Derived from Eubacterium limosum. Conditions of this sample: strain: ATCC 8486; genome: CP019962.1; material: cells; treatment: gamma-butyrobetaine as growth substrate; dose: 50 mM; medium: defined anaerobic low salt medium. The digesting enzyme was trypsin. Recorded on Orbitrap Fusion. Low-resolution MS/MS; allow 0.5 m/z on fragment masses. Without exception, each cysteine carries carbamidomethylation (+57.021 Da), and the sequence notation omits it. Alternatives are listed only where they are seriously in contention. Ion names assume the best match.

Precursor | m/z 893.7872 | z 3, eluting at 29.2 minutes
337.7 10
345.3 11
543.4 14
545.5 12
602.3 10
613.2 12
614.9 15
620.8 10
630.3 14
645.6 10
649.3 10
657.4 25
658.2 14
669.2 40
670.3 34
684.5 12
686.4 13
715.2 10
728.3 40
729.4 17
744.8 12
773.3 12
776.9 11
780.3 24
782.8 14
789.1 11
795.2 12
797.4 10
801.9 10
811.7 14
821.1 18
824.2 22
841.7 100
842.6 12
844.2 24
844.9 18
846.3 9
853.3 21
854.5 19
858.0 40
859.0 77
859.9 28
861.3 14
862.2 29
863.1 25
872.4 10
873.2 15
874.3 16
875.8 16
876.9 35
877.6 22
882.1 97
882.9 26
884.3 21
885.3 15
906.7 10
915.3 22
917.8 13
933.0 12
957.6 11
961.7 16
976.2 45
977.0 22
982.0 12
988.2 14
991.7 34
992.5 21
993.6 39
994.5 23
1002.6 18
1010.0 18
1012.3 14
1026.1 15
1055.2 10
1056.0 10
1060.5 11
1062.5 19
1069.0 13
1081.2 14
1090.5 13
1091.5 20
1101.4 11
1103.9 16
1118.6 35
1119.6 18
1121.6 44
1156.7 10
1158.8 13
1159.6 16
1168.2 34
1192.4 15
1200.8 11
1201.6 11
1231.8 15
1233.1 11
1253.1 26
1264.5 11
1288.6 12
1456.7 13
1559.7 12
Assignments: 345.3 [y3 +AVR] | 657.4 [y6 +NVV] | 728.3 [y7 +A] | 1121.6 [y10 +Q[Deamidated]TY] | 1192.4 [y11 +A] | 862.2 [y16(2+)] | 1055.2 [y19(2+) +KEE] | 1090.5 [y20(2+) +A] | 957.6 [b9] | 976.2 [b18(2+)] | 1012.3 [b19(2+) +A] | 1069.0 [b20(2+) +N] | 1118.6 [b21(2+) +V] | 1168.2 [b22(2+) +V] | 1253.1 [b24(2+) +AV] | 543.4 [y5 or b10(2+)] | 658.2 [y6 13C] | 729.4 [y7 13C]
Rank 1: VTDALAKEEKDSEAAQ[Deamidated]TYANVVAVR - 45% or VTDALAKEEKDSEAAQTYAN[Deamidated]VVAVR - 35%
Precursor neutral mass: 2678.340 Da